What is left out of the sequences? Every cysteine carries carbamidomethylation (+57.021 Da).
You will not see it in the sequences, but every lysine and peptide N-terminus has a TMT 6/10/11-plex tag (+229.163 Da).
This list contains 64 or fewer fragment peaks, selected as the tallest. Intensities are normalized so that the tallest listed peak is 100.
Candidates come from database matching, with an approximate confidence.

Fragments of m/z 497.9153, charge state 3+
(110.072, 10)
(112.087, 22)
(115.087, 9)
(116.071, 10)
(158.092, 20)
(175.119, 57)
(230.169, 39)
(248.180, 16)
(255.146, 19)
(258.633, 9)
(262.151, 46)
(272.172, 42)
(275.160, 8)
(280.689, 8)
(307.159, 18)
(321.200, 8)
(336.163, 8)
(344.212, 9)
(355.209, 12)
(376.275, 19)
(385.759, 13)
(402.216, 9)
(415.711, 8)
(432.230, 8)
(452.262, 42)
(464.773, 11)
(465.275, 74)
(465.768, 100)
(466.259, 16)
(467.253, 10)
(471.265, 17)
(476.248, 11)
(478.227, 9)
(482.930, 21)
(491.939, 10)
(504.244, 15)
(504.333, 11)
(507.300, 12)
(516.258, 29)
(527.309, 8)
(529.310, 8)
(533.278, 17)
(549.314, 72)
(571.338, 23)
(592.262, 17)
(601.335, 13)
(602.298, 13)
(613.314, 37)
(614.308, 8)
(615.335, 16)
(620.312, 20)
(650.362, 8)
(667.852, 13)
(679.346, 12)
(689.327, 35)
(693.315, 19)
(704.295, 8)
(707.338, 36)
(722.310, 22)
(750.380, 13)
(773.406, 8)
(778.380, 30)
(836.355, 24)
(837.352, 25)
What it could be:
1. DSTSSATPPPM(+15.99)R (confident)
Modified residues: oxidation on M11 | Formula: C58[13C]4H103N16[15N]O23S | Precursor mass error: +0.2 ppm | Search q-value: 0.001 | Source protein: Rho GTPase-activating protein 17 (ARHGAP17, A0A8V0Z535) | Protein positions: 585-596 | Species: Gallus gallus | Measured neutral mass: 1490.724 Da
Fragment ions:
- y1, 175.12
- y4, 516.26
- y4(2+), 258.63
- y5, 613.31
- y5(2+), 307.16
- b2, 432.23
- b3, 533.28
- b4, 620.31
- b5, 707.34
- b6, 778.38
- y1-17, 158.09
- y3-64, 355.21
- y4-64, 452.26
- y5-64, 549.31
- y5-64(2+), 275.16
- y6-64, 650.36
- b4-18, 602.30
- b5-18, 689.33
- a5, 679.35
- a6, 750.38
- immonium R-17, 112.09
- whole tag, 230.17

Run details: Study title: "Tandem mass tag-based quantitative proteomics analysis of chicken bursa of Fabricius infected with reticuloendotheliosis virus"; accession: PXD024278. Taxon: Gallus gallus. Enzymatic digestion was performed using trypsin. The instrument in this experiment was Q Exactive Plus; ions were fragmented by HCD.